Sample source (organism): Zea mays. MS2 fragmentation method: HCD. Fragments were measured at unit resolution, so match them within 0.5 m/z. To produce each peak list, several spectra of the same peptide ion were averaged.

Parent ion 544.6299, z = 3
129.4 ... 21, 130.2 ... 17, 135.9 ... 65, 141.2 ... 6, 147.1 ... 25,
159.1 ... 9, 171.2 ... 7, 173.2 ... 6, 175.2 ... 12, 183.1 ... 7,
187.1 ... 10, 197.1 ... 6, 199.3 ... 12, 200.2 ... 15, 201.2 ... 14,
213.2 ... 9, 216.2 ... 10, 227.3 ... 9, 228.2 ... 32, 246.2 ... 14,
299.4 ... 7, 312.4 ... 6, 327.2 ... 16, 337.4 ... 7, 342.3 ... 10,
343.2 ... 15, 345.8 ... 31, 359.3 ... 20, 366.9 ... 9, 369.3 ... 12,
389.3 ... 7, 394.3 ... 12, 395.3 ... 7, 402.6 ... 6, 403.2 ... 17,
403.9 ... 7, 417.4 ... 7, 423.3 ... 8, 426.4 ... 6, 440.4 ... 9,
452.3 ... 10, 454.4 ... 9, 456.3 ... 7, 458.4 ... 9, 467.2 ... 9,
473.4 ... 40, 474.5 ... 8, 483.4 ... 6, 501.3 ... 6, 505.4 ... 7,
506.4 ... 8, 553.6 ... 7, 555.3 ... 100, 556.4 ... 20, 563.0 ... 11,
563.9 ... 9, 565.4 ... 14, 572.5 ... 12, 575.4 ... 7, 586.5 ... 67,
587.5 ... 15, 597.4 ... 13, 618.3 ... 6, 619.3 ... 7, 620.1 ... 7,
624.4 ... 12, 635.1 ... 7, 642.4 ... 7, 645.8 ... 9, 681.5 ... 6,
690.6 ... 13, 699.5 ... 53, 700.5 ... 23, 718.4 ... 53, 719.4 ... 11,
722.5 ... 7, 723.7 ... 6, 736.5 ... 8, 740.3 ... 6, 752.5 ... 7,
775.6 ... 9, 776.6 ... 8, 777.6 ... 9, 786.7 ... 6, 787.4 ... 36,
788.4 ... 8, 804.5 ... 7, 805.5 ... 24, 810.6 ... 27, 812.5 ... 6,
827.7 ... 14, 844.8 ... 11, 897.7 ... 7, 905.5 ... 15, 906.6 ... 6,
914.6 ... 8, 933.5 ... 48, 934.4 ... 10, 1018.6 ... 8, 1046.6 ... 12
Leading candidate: GERPDYSQLINLVK (confident, 99%)
Modifications: none
Chemical formula: C72H118N20O23
Calculated monoisotopic mass: 1630.8679 Da
Intensity explained: 56%
Fragment assignments: 135.9 (imm(Y)) | 147.1 (y1) | 159.1 (a2) | 187.1 (b2) | 228.2 (y2-H2O) | 246.2 (y2) | 342.3 (y3-NH3) | 343.2 (b3) | 359.3 (y3) | 394.3 (b7-H2O²⁺) | 403.2 (b7²⁺) | 423.3 (b4-NH3) | 440.4 (b4) | 456.3 (y4-NH3) | 467.2 (b8²⁺) | 473.4 (y4) | 474.5 (y4+i) | 555.3 (b5) | 556.4 (b5+i) | 586.5 (y5) | 587.5 (y5+i) | 699.5 (y6) | 700.5 (y6+i) | 718.4 (b6) | 719.4 (b6+i) | 787.4 (y13²⁺ or b7-H2O) | 805.5 (b7) | 827.7 (y7) | 914.6 (y8) | 933.5 (b8) | 934.4 (b8+i) | 1046.6 (b9)